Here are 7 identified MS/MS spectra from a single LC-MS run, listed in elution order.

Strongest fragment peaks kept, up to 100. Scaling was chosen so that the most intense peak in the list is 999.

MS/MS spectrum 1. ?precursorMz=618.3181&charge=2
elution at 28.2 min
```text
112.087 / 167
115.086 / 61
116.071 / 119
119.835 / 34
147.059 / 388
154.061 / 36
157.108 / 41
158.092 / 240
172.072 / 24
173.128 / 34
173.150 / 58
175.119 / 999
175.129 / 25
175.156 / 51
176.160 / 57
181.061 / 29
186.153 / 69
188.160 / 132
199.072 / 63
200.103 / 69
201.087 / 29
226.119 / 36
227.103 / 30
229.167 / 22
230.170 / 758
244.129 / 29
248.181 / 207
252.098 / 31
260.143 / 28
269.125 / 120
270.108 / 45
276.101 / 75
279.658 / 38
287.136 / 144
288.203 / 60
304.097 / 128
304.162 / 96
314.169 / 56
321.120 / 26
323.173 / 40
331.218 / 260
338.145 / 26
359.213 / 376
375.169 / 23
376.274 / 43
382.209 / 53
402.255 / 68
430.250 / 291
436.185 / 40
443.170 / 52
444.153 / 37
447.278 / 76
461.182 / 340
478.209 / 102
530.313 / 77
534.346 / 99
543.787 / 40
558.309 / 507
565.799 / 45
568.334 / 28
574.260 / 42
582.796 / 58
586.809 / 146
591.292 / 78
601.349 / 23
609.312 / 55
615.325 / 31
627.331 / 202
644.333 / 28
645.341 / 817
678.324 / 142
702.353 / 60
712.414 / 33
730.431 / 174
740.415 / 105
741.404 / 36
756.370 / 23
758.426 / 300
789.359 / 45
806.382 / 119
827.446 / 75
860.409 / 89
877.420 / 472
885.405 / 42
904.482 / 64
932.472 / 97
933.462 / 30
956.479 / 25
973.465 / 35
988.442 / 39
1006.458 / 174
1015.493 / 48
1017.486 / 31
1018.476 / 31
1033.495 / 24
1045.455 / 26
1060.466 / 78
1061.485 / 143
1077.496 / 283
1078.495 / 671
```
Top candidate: [+229.1629]-EAQSIC[+71.0371]ER
Probability correct: 90%
Competing matches: nothing close
Explained peaks: [(112.09, "immonium R-NH3"), (157.11, "y1-H2O"), (158.09, "y1-NH3"), (175.12, "y1"), (200.10, "internal AQ"), (230.17, "tag ion"), (276.10, "internal C[+71.0371]E-CO"), (287.14, "y2-NH3"), (304.10, "internal C[+71.0371]E"), (304.16, "y2"), (331.22, "a1"), (359.21, "b1"), (375.17, "internal SIC[+71.0371]"), (402.26, "a2"), (430.25, "b2"), (461.18, "y3-NH3"), (478.21, "y3"), (530.31, "a3"), (558.31, "b3"), (574.26, "y4-NH3"), (591.29, "y4"), (609.31, "prec-H2O^2"), (627.33, "b4-H2O"), (645.34, "b4"), (678.32, "y5"), (730.43, "a5"), (740.42, "b5-H2O"), (741.40, "b5-NH3"), (758.43, "b5"), (789.36, "y6-NH3"), (806.38, "y6"), (877.42, "y7"), (904.48, "a6"), (932.47, "b6")]

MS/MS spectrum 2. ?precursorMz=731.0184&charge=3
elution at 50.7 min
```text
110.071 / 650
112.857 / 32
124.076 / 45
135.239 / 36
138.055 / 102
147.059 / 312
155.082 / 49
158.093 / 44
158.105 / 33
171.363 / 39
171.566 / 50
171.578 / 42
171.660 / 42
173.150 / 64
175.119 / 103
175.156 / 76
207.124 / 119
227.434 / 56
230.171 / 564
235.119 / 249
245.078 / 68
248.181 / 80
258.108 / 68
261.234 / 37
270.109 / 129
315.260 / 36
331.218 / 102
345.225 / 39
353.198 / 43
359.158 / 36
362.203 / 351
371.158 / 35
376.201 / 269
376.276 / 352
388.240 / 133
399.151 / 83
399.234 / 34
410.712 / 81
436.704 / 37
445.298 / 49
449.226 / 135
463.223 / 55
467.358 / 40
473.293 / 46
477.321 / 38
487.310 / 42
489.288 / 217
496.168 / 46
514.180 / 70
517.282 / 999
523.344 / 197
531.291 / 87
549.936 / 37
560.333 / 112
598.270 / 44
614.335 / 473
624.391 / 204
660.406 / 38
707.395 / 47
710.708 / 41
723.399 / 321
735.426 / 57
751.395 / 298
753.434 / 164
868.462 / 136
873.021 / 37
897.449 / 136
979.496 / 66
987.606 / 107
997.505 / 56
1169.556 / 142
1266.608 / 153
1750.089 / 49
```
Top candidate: [+229.1629]-TGEPHC[+71.0371]PGDEDETFK[+229.1629]
Probability correct: 90%
Competing matches: nothing close
Protein: Carboxypeptidase D (CPD, O75976)
Explained peaks: [(110.07, "immonium H"), (155.08, "internal PG"), (207.12, "internal PH-CO"), (230.17, "tag ion"), (235.12, "internal PH"), (245.08, "internal DE"), (270.11, "internal PGD"), (331.22, "b1"), (376.20, "b5^2"), (376.28, "y1"), (388.24, "b2"), (399.15, "internal PGDE"), (463.22, "b6^2"), (489.29, "a3"), (514.18, "internal PGDED"), (517.28, "b3"), (523.34, "y2"), (614.34, "b4"), (624.39, "y3"), (723.40, "a5"), (735.43, "y4-H2O"), (751.40, "b5"), (753.43, "y4"), (868.46, "y5"), (979.50, "y6-H2O"), (997.51, "y6"), (1169.56, "y8"), (1266.61, "y9")]

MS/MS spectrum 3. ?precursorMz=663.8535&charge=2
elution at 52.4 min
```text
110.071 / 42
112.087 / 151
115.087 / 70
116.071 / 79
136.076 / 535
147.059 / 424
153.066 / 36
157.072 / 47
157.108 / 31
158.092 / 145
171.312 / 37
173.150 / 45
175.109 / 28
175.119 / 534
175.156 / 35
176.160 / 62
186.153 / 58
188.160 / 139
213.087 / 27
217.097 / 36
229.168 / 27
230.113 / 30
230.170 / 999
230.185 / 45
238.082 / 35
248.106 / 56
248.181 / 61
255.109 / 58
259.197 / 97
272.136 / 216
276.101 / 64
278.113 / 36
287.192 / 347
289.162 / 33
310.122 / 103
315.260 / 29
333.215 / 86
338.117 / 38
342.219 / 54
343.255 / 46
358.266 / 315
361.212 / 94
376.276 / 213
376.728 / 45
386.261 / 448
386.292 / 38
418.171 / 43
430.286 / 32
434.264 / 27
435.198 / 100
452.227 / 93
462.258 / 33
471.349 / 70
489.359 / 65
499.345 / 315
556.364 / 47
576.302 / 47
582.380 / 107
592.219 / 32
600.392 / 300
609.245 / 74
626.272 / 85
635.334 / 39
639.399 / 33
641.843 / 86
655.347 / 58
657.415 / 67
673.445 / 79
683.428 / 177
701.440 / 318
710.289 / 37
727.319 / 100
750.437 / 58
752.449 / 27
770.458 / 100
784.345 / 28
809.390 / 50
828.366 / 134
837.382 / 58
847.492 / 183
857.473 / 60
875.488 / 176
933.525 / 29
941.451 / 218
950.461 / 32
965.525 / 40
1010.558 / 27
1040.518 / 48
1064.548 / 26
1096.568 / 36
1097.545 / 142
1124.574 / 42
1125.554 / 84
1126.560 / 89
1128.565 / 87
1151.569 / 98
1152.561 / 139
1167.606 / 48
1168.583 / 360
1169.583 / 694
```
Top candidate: [+229.1629]-GVLTTC[+71.0371]YNR
Probability correct: 90%
Competing matches: nothing close
Protein: EARP and GARP complex-interacting protein 1 (EIPR1, Q53HC9)
Explained peaks: [(112.09, "immonium R-NH3"), (136.08, "immonium Y"), (157.11, "y1-H2O"), (158.09, "y1-NH3"), (175.12, "y1"), (230.17, "tag ion"), (248.11, "internal TC[+71.0371]-CO"), (259.20, "a1"), (272.14, "y2-NH3"), (276.10, "internal TC[+71.0371]"), (278.11, "internal YN"), (287.19, "b1"), (289.16, "y2"), (310.12, "internal C[+71.0371]Y-CO"), (338.12, "internal C[+71.0371]Y"), (358.27, "a2"), (386.26, "b2"), (435.20, "y3-NH3"), (452.23, "y3"), (471.35, "a3"), (499.35, "b3"), (582.38, "b4-H2O"), (600.39, "b4"), (609.25, "y4-NH3"), (626.27, "y4"), (655.35, "prec-NH3^2"), (673.45, "a5"), (683.43, "b5-H2O"), (701.44, "b5"), (710.29, "y5-NH3"), (727.32, "y5"), (828.37, "y6"), (847.49, "a6"), (857.47, "b6-H2O"), (875.49, "b6"), (941.45, "y7"), (1040.52, "y8")]

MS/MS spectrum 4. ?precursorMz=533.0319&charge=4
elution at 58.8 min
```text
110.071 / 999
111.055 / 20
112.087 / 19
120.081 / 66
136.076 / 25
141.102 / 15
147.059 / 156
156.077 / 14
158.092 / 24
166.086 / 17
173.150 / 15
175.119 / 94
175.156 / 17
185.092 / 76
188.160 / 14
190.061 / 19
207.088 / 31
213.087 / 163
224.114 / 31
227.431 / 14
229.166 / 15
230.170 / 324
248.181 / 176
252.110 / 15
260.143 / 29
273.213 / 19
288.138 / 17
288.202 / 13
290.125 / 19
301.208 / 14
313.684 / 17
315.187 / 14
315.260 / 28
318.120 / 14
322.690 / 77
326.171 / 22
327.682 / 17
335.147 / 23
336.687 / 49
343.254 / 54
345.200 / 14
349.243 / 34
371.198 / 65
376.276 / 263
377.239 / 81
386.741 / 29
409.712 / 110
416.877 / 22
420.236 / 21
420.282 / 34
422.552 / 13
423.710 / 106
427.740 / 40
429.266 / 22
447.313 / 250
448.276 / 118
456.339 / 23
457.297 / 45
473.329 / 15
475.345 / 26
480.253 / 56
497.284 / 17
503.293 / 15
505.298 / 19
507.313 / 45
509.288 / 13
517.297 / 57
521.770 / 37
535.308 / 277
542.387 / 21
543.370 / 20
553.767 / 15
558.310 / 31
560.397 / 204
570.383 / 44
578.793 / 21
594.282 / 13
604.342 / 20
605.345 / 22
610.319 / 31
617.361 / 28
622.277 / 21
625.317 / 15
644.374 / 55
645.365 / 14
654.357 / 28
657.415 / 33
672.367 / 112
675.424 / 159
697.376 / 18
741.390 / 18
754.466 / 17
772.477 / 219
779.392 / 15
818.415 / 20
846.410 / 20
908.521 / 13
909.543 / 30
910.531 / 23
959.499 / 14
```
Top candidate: [+229.1629]-FASHC[+71.0371]LM[+15.9949]NHPDLAK[+229.1629]
Probability correct: 90%
Competing matches: nothing close
Explained peaks: [(110.07, "immonium H"), (120.08, "immonium F"), (185.09, "internal PD-CO"), (213.09, "internal PD"), (224.11, "internal NH-CO"), (230.17, "tag ion"), (252.11, "internal NH"), (260.14, "internal C[+71.0371]L-CO"), (288.14, "internal C[+71.0371]L"), (326.17, "internal PDL"), (327.68, "b4-H2O^2"), (336.69, "b4^2"), (349.24, "a1"), (376.28, "y1"), (377.24, "b1"), (386.74, "y5^2"), (420.28, "a2"), (423.71, "b5^2"), (447.31, "y2"), (448.28, "b2"), (480.25, "b6^2"), (503.29, "y7-H2O^2"), (507.31, "a3"), (517.30, "b3-H2O"), (535.31, "b3"), (542.39, "y3-H2O"), (543.37, "y3-NH3"), (553.77, "b7^2"), (560.40, "y3"), (644.37, "a4"), (654.36, "b4-H2O"), (657.42, "y4-H2O"), (672.37, "b4"), (675.42, "y4"), (754.47, "y5-H2O"), (772.48, "y5"), (818.42, "a5"), (846.41, "b5"), (909.54, "y6"), (959.50, "b6")]

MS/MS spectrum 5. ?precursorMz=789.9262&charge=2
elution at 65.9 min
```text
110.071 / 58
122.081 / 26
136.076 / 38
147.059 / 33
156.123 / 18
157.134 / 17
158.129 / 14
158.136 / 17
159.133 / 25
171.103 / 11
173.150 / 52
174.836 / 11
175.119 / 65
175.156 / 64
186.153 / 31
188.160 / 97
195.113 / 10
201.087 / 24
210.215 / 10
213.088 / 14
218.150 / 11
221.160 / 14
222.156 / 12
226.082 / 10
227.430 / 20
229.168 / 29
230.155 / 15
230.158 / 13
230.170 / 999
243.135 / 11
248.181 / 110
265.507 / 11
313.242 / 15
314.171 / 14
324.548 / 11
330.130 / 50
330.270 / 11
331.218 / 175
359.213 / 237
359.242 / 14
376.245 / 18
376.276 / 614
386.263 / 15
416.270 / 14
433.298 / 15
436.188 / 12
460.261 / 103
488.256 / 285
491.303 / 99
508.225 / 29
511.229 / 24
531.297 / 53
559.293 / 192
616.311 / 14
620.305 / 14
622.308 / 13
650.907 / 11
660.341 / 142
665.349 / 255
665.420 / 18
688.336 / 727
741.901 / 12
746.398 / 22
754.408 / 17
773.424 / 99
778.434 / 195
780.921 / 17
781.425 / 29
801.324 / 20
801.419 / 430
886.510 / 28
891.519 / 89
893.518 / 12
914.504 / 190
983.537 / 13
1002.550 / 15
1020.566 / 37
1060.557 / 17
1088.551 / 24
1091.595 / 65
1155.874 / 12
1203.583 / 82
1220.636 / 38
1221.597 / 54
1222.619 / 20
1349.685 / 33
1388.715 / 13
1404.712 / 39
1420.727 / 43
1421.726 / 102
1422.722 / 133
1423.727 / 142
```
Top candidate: [+229.1629]-EEAEIIC[+71.0371]DK[+229.1629]
Probability correct: 90%
Competing matches: nothing close
Protein: N-acylneuraminate-9-phosphatase (NANP, Q8TBE9)
Explained peaks: [(201.09, "internal EA"), (230.17, "tag ion"), (243.14, "internal EI"), (314.17, "internal AEI"), (330.13, "internal EAE"), (331.22, "a1"), (359.21, "b1"), (376.28, "y1"), (460.26, "a2"), (488.26, "b2"), (491.30, "y2"), (531.30, "a3"), (559.29, "b3"), (660.34, "a4"), (665.35, "y3"), (688.34, "b4"), (773.42, "a5"), (778.43, "y4"), (780.92, "prec-H2O^2"), (781.43, "prec-H2O^2 M+1"), (801.42, "b5"), (886.51, "a6"), (891.52, "y5"), (914.50, "b6"), (1002.55, "y6-H2O"), (1020.57, "y6"), (1060.56, "a7"), (1088.55, "b7"), (1091.60, "y7"), (1203.58, "b8"), (1220.64, "y8")]

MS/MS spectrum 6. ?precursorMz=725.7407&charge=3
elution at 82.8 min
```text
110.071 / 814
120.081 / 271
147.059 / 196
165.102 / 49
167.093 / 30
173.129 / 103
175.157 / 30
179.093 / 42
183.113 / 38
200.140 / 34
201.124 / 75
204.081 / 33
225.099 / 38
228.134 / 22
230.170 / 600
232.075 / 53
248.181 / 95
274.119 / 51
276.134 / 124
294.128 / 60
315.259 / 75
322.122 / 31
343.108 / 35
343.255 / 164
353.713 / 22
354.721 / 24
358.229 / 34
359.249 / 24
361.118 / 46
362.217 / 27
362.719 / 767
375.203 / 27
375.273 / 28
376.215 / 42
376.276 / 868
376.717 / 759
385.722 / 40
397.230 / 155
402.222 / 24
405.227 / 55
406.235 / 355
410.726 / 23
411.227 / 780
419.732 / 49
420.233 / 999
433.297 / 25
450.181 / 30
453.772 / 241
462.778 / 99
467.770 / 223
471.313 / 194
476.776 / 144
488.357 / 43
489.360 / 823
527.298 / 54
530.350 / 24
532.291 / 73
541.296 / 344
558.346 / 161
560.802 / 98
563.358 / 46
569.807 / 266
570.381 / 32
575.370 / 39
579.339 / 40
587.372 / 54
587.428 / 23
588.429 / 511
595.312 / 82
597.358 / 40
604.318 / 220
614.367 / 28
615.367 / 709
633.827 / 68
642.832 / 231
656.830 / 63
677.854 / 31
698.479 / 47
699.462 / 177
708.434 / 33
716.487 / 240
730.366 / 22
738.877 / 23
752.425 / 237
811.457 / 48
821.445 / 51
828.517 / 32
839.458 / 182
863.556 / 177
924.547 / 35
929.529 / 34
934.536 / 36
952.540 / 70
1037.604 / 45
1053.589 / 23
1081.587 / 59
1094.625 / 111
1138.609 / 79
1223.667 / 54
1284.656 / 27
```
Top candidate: [+229.1629]-IQSGHSLEGC[+71.0371]FQVIK[+229.1629]
Probability correct: 90%
Competing matches: nothing close
Protein: Ubiquitin-like modifier-activating enzyme 6 (UBA6, A0AVT1)
Explained peaks: [(110.07, "immonium H"), (120.08, "immonium F"), (173.13, "internal SL-CO"), (183.11, "internal SL-H2O"), (200.14, "internal QV-CO"), (201.12, "internal SL"), (204.08, "internal GC[+71.0371]-CO"), (225.10, "internal HS"), (228.13, "internal QV"), (230.17, "tag ion"), (232.08, "internal GC[+71.0371]"), (276.13, "internal FQ"), (294.13, "internal C[+71.0371]F-CO"), (315.26, "a1"), (322.12, "internal C[+71.0371]F"), (343.11, "internal EGC[+71.0371]-H2O"), (343.26, "b1"), (359.25, "y1-NH3"), (361.12, "internal EGC[+71.0371]"), (375.20, "internal FQV"), (376.28, "y1"), (376.72, "b5^2"), (411.23, "b6-H2O^2"), (420.23, "b6^2"), (450.18, "internal C[+71.0371]FQ"), (467.77, "b7-H2O^2"), (471.31, "b2"), (476.78, "b7^2"), (489.36, "y2"), (530.35, "a3"), (532.29, "b8-H2O^2"), (541.30, "b8^2"), (558.35, "b3"), (560.80, "b9-H2O^2"), (569.81, "b9^2"), (587.37, "a4"), (588.43, "y3"), (597.36, "b4-H2O"), (615.37, "b4"), (656.83, "b10^2"), (698.48, "y4-H2O"), (699.46, "y4-NH3"), (716.49, "y4"), (730.37, "b11^2"), (752.43, "b5"), (821.45, "b6-H2O"), (839.46, "b6"), (863.56, "y5"), (924.55, "a7"), (934.54, "b7-H2O"), (952.54, "b7"), (1037.60, "y6"), (1053.59, "a8"), (1081.59, "b8"), (1094.63, "y7"), (1138.61, "b9"), (1223.67, "y8")]

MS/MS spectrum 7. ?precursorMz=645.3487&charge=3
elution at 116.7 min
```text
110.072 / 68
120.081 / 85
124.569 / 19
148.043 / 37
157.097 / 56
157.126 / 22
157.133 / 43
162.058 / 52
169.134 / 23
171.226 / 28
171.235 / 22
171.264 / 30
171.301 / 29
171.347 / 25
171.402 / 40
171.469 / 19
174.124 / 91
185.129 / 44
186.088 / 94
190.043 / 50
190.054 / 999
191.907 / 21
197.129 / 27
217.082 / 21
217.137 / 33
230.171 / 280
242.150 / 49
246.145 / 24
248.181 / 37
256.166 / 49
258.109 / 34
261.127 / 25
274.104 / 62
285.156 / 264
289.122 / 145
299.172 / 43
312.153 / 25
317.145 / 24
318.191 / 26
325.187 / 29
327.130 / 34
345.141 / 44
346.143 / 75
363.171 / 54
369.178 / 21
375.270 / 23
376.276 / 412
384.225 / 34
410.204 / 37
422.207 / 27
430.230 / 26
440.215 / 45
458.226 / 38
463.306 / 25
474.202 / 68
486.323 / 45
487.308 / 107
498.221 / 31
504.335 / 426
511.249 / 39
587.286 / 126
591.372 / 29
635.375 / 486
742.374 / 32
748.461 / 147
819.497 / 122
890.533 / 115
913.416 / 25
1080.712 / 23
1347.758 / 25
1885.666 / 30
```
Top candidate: [+42.0106]-M[+15.9949]VGQLSEGAIAAIMQK[+229.1629]
Probability correct: 99%
Competing matches: nothing close
Theoretical neutral mass: 1933.0216 Da
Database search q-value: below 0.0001
Protein: Replication protein A 70 kDa DNA-binding subunit (RPA1, P27694)
Explained peaks: [(157.10, "internal VG"), (157.13, "internal AI-CO"), (162.06, "a1"), (185.13, "internal AI"), (186.09, "internal GQ"), (190.05, "b1"), (217.08, "internal SE"), (230.17, "tag ion"), (242.15, "internal QL"), (256.17, "internal AIA"), (258.11, "internal EGA"), (261.13, "a2"), (274.10, "internal SEG"), (285.16, "internal VGQ"), (289.12, "b2"), (299.17, "internal GQL"), (318.19, "y3^2"), (345.14, "internal SEGA"), (346.14, "b3"), (376.28, "y1"), (410.20, "b4-CH4SO"), (458.23, "internal QLSE"), (474.20, "b4"), (486.32, "y2-H2O"), (487.31, "y2-NH3"), (504.34, "y2"), (587.29, "b5"), (635.38, "y3"), (748.46, "y4"), (819.50, "y5"), (890.53, "y6"), (913.42, "b9-H2O"), (1347.76, "y11")]

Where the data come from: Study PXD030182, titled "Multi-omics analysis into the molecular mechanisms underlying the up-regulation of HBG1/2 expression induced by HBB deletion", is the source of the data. This one is from Homo sapiens. The study asks how homozygous knockout of HBB in the human erythroid progenitor cell line HUDEP2 leads to up-regulation of HBG1/2 (fetal globin). Wild-type and HBB-knockout cells (three biological replicates each) were compared by ATAC-seq, RNA-seq, TMT-labelled proteomics and TiO2-enriched phosphoproteomics. Recorded for this sample: strain: HUDEP2; material: cells; mixed conditions: wild type and HBB knockout. Digestion enzyme: trypsin. Precursors were fragmented using HCD; instrument: LTQ Orbitrap.